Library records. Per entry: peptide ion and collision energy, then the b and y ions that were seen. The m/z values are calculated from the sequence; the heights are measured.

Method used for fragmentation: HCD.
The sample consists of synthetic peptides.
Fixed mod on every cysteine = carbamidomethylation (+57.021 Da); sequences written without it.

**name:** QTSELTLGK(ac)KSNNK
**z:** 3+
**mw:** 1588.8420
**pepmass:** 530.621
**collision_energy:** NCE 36
[131.081,90] <y2++>
[147.113,959] <y1+>
[261.156,120] <y2+>
[380.719,160] <y6++>
[409.230,210] <y7++>
[462.231,490] <y4+>
[465.772,350] <y8++>
[516.296,609] <y9++>
[572.838,440] <y10++>
[590.326,470] <y5+>
[680.875,140] <y12++>
[731.399,360] <y13++>
[760.431,609] <y6+>
[817.453,999] <y7+>
[930.537,370] <y8+>
[1031.584,130] <y9+>

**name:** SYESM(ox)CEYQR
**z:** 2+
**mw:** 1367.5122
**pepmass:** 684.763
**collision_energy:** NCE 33
[175.119,364] <y1+>
[251.103,999] <b2+>
[303.178,312] <y2+>
[378.161,31] <y5++>
[380.145,208] <b3+>
[451.678,94] <y6++>
[466.241,572] <y3+>
[467.177,52] <b4+>
[495.194,52] <y7++>
[595.283,354] <y4+>
[614.213,31] <b5+>
[641.247,31] <y9++>
[755.314,916] <y5+>
[902.349,302] <y6+>
[989.382,874] <y7+>
[1118.424,614] <y8+>

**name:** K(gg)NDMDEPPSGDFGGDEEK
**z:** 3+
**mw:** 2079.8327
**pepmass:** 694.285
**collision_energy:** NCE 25
[147.113,20] <y1+>
[276.155,20] <y2+>
[357.188,10] <b2+>
[391.172,20] <y7++>
[405.198,10] <y3+>
[424.166,20] <b6++>
[472.215,20] <b3+>
[472.693,50] <b7++>
[569.238,110] <y11++>
[577.246,30] <y5+>
[603.255,40] <b4+>
[617.765,999] <y12++>
[634.268,110] <y6+>
[682.286,40] <y13++>
[718.282,100] <b5+>
[781.336,90] <y7+>
[847.325,619] <b6+>
[896.363,50] <y8+>
[944.378,40] <b7+>
[953.385,120] <y9+>
[1040.417,130] <y10+>
[1041.431,40] <b8+>
[1137.469,310] <y11+>
[1234.522,30] <y12+>
[1300.511,10] <b11+>

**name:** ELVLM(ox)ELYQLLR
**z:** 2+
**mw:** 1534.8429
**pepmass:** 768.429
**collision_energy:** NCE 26
[175.119,430] <y1+>
[243.134,939] <b2+>
[288.203,330] <y2+>
[342.202,659] <b3+>
[401.287,320] <y3+>
[455.286,150] <b4+>
[529.346,490] <y4+>
[541.289,310] <y8++>
[597.831,699] <y9++>
[602.322,170] <b5+>
[647.365,270] <y10++>
[692.409,899] <y5+>
[703.907,30] <y11++>
[731.364,160] <b6+>
[805.493,490] <y6+>
[844.448,90] <b7+>
[934.536,969] <y7+>
[1007.512,50] <b8+>
[1081.571,999] <y8+>
[1135.570,40] <b9+>
[1194.655,829] <y9+>
[1248.654,50] <b10+>
[1293.724,220] <y10+>
[1361.739,20] <b11+>

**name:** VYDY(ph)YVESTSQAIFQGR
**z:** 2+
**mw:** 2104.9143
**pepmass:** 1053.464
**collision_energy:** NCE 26
[175.119,70] <y1+>
[232.140,380] <y2+>
[263.139,50] <b2+>
[360.199,240] <y3+>
[378.166,120] <b3+>
[507.267,999] <y4+>
[620.352,310] <y5+>
[621.196,450] <b4+>
[691.389,330] <y6+>
[784.259,470] <b5+>
[819.447,180] <y7+>
[883.327,290] <b6+>
[906.479,539] <y8+>
[1007.527,380] <y9+>
[1012.370,230] <b7+>
[1094.559,849] <y10+>
[1223.601,829] <y11+>
[1322.670,440] <y12+>
[1485.733,150] <y13+>

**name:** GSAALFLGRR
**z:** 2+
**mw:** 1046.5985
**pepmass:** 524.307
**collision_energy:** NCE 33
[175.119,999] <y1+>
[216.098,150] <b3+>
[287.135,569] <b4+>
[324.701,160] <y5++>
[388.242,170] <y3+>
[400.219,140] <b5+>
[416.761,140] <y7++>
[452.280,150] <y8++>
[495.796,110] <y9++>
[501.326,240] <y4+>
[648.394,370] <y5+>
[761.478,150] <y6+>
[873.494,320] <b9+>

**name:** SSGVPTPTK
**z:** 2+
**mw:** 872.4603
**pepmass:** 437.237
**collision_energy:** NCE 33
[147.113,130] <y1+>
[175.071,160] <b2+>
[232.093,240] <b3+>
[248.160,90] <y2+>
[272.160,70] <y5++>
[331.161,40] <b4+>
[345.213,999] <y3+>
[446.261,130] <y4+>
[543.314,719] <y5+>
[642.382,40] <y6+>
[699.404,190] <y7+>
[786.436,40] <y8+>

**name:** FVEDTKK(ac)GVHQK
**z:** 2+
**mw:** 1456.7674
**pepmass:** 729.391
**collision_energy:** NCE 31
[147.113,180] <y1+>
[247.144,799] <b2+>
[275.171,150] <y2+>
[412.230,639] <y3+>
[484.288,190] <y8++>
[541.801,160] <y9++>
[568.320,539] <y5+>
[606.323,869] <y10++>
[655.857,659] <y11++>
[656.338,190] <b11++>
[738.426,280] <y6+>
[866.521,240] <y7+>
[890.462,160] <b7+>
[967.568,519] <y8+>
[1046.552,270] <b9+>
[1082.595,480] <y9+>
[1183.611,490] <b10+>
[1211.638,999] <y10+>

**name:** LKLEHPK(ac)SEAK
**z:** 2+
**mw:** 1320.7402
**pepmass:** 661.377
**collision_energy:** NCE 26
[147.113,220] <y1+>
[218.150,410] <y2+>
[242.186,350] <b2+>
[355.270,190] <b3+>
[419.725,130] <y7++>
[434.225,60] <y4+>
[484.246,50] <y8++>
[484.313,220] <b4+>
[540.788,729] <y9++>
[588.325,190] <b10++>
[604.835,400] <y10++>
[621.372,599] <b5+>
[701.383,999] <y6+>
[838.442,559] <y7+>
[888.530,60] <b7+>
[967.484,509] <y8+>
[1080.568,869] <y9+>
[1104.605,400] <b9+>
[1175.642,210] <b10+>

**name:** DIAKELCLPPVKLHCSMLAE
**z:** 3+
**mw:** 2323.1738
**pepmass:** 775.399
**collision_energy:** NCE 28
[148.060,691] <y1+>
[219.098,797] <y2+>
[229.118,372] <b2+>
[300.155,117] <b3+>
[332.182,181] <y3+>
[415.707,340] <b7++>
[428.250,85] <b4+>
[472.250,213] <b8++>
[520.776,106] <b9++>
[550.254,42] <y5+>
[557.293,149] <b5+>
[569.302,53] <b10++>
[618.836,191] <b11++>
[670.377,223] <b6+>
[691.352,617] <y12++>
[710.285,53] <y6+>
[747.894,64] <y13++>
[807.955,202] <b14++>
[830.408,617] <b7+>
[847.344,53] <y7+>
[884.451,96] <y15++>
[887.971,96] <b15++>
[931.487,138] <b16++>
[943.492,999] <b8+>
[948.973,106] <y16++>
[997.007,404] <b17++>
[1013.020,96] <y17++>
[1040.544,106] <b9+>
[1048.539,191] <y18++>
[1053.549,276] <b18++>
[1088.523,64] <y9+>
[1089.068,128] <b19++>
[1137.597,128] <b10+>
[1236.666,64] <b11+>
[1284.644,117] <y11+>
[1381.697,85] <y12+>